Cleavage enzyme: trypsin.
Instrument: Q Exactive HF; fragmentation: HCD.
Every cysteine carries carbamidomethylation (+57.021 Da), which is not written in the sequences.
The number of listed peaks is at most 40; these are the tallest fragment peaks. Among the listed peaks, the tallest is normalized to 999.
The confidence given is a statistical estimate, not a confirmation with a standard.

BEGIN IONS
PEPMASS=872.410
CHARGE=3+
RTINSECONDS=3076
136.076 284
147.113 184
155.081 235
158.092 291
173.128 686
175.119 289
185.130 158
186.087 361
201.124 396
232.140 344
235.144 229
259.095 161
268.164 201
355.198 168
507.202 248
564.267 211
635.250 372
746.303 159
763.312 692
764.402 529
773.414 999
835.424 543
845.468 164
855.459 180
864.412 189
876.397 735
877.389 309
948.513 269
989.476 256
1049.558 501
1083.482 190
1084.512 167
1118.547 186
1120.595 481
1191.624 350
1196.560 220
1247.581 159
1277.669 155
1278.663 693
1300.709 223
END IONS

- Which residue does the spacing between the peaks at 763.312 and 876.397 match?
  A gap of 113.085 fits leucine or isoleucine (L/I), residue mass 113.084.

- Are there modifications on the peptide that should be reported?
  Modifications to report: none.

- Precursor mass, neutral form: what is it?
  Using (m/z − 1.00728) × 3, the mass is 2614.208 Da.

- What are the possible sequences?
  1) NASNPLAHYDITAEEILQQCDGR (prob. 99%)

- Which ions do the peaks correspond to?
  immonium Y: 136.076
a2: 158.092
y1: 175.119
b2: 186.087
y2: 232.140
y4: 507.202
y5: 635.250
y6-NH3: 746.303
y6: 763.312
y7: 876.397
y8: 989.476
b10: 1083.482
y9: 1118.547
b11: 1196.560
y10: 1247.581